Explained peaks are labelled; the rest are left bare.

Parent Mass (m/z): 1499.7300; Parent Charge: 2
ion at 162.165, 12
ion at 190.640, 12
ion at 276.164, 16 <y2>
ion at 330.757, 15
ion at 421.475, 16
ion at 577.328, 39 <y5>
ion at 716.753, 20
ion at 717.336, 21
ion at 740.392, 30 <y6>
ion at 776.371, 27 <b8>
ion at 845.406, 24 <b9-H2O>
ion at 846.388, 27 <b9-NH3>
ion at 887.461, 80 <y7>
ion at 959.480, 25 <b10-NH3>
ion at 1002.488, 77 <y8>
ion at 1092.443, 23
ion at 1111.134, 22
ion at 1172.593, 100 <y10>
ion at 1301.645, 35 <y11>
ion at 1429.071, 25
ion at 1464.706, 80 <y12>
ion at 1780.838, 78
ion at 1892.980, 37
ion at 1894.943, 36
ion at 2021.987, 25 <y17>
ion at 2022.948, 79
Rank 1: TLSSSTQASIEIDSLYEGIDFYTSITR as its M+1 isotope
Match confidence: highly likely, 85%
Chemical formula: C131H205N31O49; Calculated mass: 2996.4502 Da; Backbone bonds with an ion: 10 of 26; From protein: Heat shock cognate 71 kDa protein (HSPA8, P11142); Protein positions: 273-299; Protein's organism: Homo sapiens; Order not fixed by the main ion series: T1-A8, S9-I10, E11-L15, G18-I19, T23-I25, T26-R27

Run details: The specimen is from Homo sapiens. The enzyme used for digestion was trypsin. The data were collected using HCD fragmentation.